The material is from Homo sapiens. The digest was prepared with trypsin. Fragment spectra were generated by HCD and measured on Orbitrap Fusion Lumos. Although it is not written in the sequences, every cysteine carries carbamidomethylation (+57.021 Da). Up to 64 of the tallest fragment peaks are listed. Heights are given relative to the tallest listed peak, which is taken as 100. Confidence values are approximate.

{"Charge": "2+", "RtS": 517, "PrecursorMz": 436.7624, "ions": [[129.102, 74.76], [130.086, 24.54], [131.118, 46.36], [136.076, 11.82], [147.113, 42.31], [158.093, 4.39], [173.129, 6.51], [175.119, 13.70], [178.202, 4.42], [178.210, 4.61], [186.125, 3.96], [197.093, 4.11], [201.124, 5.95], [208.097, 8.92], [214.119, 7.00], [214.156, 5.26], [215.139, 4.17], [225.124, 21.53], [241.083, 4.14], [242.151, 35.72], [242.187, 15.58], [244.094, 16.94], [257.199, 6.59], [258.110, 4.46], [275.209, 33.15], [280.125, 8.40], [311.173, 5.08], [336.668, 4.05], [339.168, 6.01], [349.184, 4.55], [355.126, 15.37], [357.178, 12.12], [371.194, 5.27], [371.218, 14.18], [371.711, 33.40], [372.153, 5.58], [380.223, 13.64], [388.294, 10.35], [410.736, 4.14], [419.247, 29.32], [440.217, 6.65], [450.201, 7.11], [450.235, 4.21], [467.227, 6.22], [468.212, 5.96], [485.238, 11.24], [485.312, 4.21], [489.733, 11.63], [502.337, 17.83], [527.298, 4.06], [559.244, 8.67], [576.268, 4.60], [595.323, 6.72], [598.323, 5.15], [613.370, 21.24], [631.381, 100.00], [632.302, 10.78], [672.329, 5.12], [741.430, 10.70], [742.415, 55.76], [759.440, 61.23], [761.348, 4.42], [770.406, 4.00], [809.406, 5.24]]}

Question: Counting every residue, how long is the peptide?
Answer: Residue count: 7.

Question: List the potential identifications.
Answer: LQENLKK
Confidence: 99%

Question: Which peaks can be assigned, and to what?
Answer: 129.102 is y1-H2O; 130.086 is y1-NH3; 147.113 is y1; 214.156 is a2; 225.124 is b2-NH3; 242.151 is b2; 242.187 is internal LK; 244.094 is internal EN; 257.199 is y2-H2O; 258.110 is internal QE; 275.209 is y2; 339.168 is internal ENL-H2O; 357.178 is internal ENL; 371.194 is b3; 371.218 is y6-H2O 2+; 371.711 is y6-NH3 2+; 372.153 is internal QEN; 380.223 is y6 2+; 388.294 is y3; 467.227 is b4-H2O; 468.212 is b4-NH3; 485.238 is b4; 485.312 is y4-NH3; 502.337 is y4; 598.323 is b5; 613.370 is y5-H2O; 631.381 is y5; 741.430 is y6-H2O; 742.415 is y6-NH3; 759.440 is y6